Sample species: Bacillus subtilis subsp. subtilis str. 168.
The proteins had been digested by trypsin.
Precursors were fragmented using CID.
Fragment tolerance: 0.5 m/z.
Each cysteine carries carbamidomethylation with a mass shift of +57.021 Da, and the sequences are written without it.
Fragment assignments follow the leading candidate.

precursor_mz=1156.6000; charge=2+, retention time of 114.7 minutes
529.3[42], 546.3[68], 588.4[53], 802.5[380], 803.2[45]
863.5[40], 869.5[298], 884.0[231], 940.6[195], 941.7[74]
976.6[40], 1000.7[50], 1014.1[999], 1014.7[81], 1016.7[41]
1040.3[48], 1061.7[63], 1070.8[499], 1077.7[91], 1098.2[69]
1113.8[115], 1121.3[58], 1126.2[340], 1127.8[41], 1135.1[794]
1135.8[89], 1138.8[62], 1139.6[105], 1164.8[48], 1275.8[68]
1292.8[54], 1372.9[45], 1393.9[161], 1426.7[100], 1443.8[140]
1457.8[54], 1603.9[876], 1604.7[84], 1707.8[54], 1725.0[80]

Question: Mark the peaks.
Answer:
588.4  y(5)
869.5  y(8)
940.6  y(9)
1077.7  y(10)
1164.8  y(11)
1292.8  y(12)
1393.9  y(13)
1603.9  y(15)
802.5  y(15)++
884.0  y(16)++
1014.1  y(18)++
1070.8  y(19)++
546.3  b(4)
1372.9  b(11)
1443.8  b(12)
1725.0  b(15)
1275.8  y(12)-NH3
1061.7  y(19)-H2O++
529.3  b(4)-NH3
1426.7  b(12)-NH3
1707.8  b(15)-NH3
941.7  y(9) 13C

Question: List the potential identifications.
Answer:
* [+43.0058]-ELPYYPLTQSHAPAIQLAEK (0.85)

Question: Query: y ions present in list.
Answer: y5, y8, y9, y10, y11, y12, y13, y15, y16, y18 and y19.

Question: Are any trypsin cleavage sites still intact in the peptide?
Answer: No, none.